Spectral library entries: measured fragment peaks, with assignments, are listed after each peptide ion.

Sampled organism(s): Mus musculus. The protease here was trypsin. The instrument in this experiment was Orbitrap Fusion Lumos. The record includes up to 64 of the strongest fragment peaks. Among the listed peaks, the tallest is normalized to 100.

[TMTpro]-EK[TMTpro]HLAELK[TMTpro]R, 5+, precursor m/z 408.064
1730.230,2 | 1218.865,2 | 879.559,7
878.557,6 | 877.551,2 | 872.534,2
849.514,2 | 796.480,2 | 765.472,14
764.468,5 | 759.457,2 | 712.438,2
710.440,3 | 705.430,3 | 694.421,3
693.420,2 | 605.357,5 | 586.367,4
576.021,2 | 560.343,2 | 517.337,11 [y6^2+]
506.899,2 | 502.315,16 [b3^2+] | 488.321,5
471.548,2 | 471.301,3 | 467.299,2
460.798,22 [y5^2+] | 451.318,5 | 435.265,2
434.274,13 | 433.785,36 [b2^2+] | 433.284,2
425.786,2 | 425.277,3 [y4^2+] | 424.757,3
419.788,12 | 411.260,2 | 406.265,3 [a1]
405.316,2 | 388.290,29 | 337.152,3
335.213,5 [b3^3+] | 325.881,10 | 305.216,33 [whole tag]
272.173,4 | 251.205,25 | 251.152,2
248.195,100 | 233.181,3 | 230.171,16
223.156,2 | 211.110,5 | 185.129,2
183.114,18 | 175.120,11 [y1] | 173.150,2
173.057,4 | 161.092,62 | 158.081,14
157.134,2 | 145.062,2 | 110.072,55 [imm(H)]
104.053,5
Certainty: probable, 95%

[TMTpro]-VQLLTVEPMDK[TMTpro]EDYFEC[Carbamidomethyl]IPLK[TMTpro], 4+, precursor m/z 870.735
1460.693,4 | 1330.638,3 | 1310.646,19
1189.687,3 | 1183.588,4 | 1136.122,4
1114.516,7 | 1087.678,11 [b7] | 1054.595,7
1020.498,9 [int. PMDK[TMTpro]ED] | 999.492,9 | 958.624,6 [b6]
940.617,6 [b6-H2O] | 905.474,3 [int. PMDK[TMTpro]E] | 859.563,16 [b5]
841.553,27 [b5-H2O] | 830.540,13 | 815.540,3
792.413,3 [int. DK[TMTpro]ED] | 776.437,3 [int. PMDK[TMTpro]] | 774.546,3 [y4]
758.514,27 [b4] | 732.467,4 | 717.449,21
677.383,4 [int. DK[TMTpro]E] | 661.459,100 [y3] | 660.462,4
645.428,48 [b3] | 645.293,3 | 618.378,12
564.405,21 [y2] | 532.343,39 [b2] | 510.759,3
470.815,4 | 456.816,5 | 451.322,45 [y1]
450.326,3 | 430.283,11 | 421.279,15
415.774,3 | 404.284,22 [b1] | 388.289,8
379.758,4 | 376.289,3 [a1] | 346.143,3
331.233,20 [y3^2+] | 323.220,5 | 310.213,3
305.217,10 [whole tag] | 283.143,3 | 266.676,3
230.172,11 | 229.117,3 [int. VE] | 201.125,4 [int. TV]
197.130,5 | 183.150,12 | 175.120,3
173.130,5 [int. TV-CO] | 169.135,5 | 136.077,7 [imm(Y)]
120.081,11 [imm(F)] | 110.072,5 | 102.056,3 [imm(E)]
101.071,3 [imm(Q)]
Certainty: secure, 99%

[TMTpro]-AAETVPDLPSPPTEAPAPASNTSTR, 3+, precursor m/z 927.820
1701.030,15 | 1699.981,11 | 1496.730,10 [y15]
1399.708,25 [y14] | 1201.598,8 [y12] | 1146.997,7
1128.645,9 | 1101.636,6 [b8] | 1072.548,27 [y11]
1001.509,100 [y10] | 988.535,29 [b7] | 957.501,8
834.426,17 | 833.406,38 [y8] | 776.452,66 [b5]
758.441,27 [b5-H2O] | 749.370,34 | 748.880,34 [y15^2+]
748.456,16 [a5] | 677.380,75 [b4] | 665.328,12 [y6]
659.373,22 [b4-H2O] | 633.358,10 | 578.284,9 [y5]
576.336,25 [b3] | 496.242,24 [int. PPTEA] | 468.243,12
451.318,8 | 447.293,9 [b2] | 425.206,21 [int. PPTE]
399.805,8 | 399.192,9 [int. PTEA] | 376.253,15 [b1]
326.176,13 [int. PDL] | 305.215,7 [whole tag] | 244.892,6
230.172,15 | 213.088,36 [int. PD] | 185.094,12 [int. PS]
183.129,7 | 169.098,6 [int. AP] | 167.119,9
157.098,6 [int. PS-CO] | 155.003,6 | 118.338,8
103.743,6
Certainty: secure, 99%

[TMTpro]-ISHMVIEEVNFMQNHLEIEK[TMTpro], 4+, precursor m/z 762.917
1369.775,3 | 1186.678,3 [y7] | 1128.565,3
1072.623,7 [y6] | 1048.607,4 | 999.530,4
936.577,4 | 935.586,17 [y5] | 917.491,6
898.490,5 | 872.496,5 [b5] | 822.492,22 [y4]
804.475,5 [y4-H2O] | 774.313,5 | 773.447,8
732.364,4 | 728.898,4 [b10^2+] | 710.411,8
693.452,12 [y3] | 663.476,4 | 642.392,44 [b3]
624.382,5 [b3-H2O] | 622.342,12 [b8^2+] | 614.400,7 [a3]
580.369,13 [y2] | 565.375,8 | 564.399,8
562.236,4 | 557.817,11 [b7^2+] | 515.801,4
505.332,42 [b2] | 500.267,15 | 493.294,7 [b6^2+]
487.323,8 [b2-H2O] | 483.233,4 | 468.267,4
451.322,21 [y1] | 436.755,27 [b5^2+] | 422.756,10
418.300,15 [b1] | 415.167,5 | 388.289,4
387.220,47 [b4^2+] | 373.222,9 | 372.179,5 [int. IEE]
321.700,100 [b3^2+] | 312.694,16 [b3-H2O^2+] | 307.702,42
305.216,7 [whole tag] | 298.698,5 | 272.162,8
259.093,4 [int. EE] | 243.135,5 [int. IE] | 231.118,4 [int. MV]
230.171,7 | 215.141,4 [int. IE-CO] | 214.120,5 [int. VN]
213.160,4 [int. VI] | 213.088,7 | 159.077,3
120.081,25 [imm(F)] | 110.072,63 [imm(H)] | 104.053,22 [imm(M)]
102.056,5 [imm(E)]
Certainty: probable, 90%